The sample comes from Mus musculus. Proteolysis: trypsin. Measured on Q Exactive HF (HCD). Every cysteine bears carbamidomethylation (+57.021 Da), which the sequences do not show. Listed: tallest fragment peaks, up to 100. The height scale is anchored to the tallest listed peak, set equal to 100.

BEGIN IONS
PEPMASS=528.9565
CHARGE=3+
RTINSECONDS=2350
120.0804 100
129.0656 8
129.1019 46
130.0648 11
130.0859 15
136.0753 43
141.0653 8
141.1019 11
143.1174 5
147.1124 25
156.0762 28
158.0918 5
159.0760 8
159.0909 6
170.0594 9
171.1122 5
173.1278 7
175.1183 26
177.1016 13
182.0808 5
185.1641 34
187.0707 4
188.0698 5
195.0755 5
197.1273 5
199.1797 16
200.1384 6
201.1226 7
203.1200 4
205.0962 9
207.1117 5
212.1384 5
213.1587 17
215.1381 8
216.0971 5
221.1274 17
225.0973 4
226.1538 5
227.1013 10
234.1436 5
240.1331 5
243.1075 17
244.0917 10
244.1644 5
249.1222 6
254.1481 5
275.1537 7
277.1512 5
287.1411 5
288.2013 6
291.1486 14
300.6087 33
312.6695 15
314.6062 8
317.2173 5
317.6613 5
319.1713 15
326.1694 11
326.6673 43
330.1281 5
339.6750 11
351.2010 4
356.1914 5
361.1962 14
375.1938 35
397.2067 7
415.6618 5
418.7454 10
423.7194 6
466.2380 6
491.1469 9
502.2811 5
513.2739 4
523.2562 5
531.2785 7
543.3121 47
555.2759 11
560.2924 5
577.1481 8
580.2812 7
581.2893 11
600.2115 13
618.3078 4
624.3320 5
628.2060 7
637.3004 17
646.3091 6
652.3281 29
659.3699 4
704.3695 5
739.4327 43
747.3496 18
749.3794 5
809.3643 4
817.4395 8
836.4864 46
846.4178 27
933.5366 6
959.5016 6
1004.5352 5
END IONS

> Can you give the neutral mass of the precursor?
1583.848 Da, the result of (m/z minus 1.00728) times 3.

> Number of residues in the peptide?
15 residues in total.

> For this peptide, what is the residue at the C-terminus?
K (lysine).

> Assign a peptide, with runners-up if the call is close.
PKEEAPPPPVPEVAK
Probability correct: 0.99

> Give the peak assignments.
147.1124 y1; 317.2173 y3; 543.3121 y5; 739.4327 y7; 836.4864 y8; 418.7454 y8 2+; 933.5366 y9; 226.1538 b2; 555.2759 b5; 652.3281 b6; 326.6673 b6 2+; 749.3794 b7; 375.1938 b7 2+; 423.7194 b8 2+; 129.1019 y1-H2O; 130.0859 y1-NH3; 200.1384 y2-H2O; 201.1226 y2-NH3; 317.6613 b6-H2O 2+; 624.3320 a6; 326.1694 internal-VPE; 330.1281 internal-EEA; 397.2067 internal-PEVA

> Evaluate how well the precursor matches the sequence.
The mass error is -5.2 ppm, as the calculated m/z is 528.9592.

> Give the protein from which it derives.
Titin (Ttn, E9Q8N1), residues 8994 to 9008.

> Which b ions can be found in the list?
b2, b5, b6, b7 and b8.

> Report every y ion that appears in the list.
y1, y3, y5, y7, y8 and y9.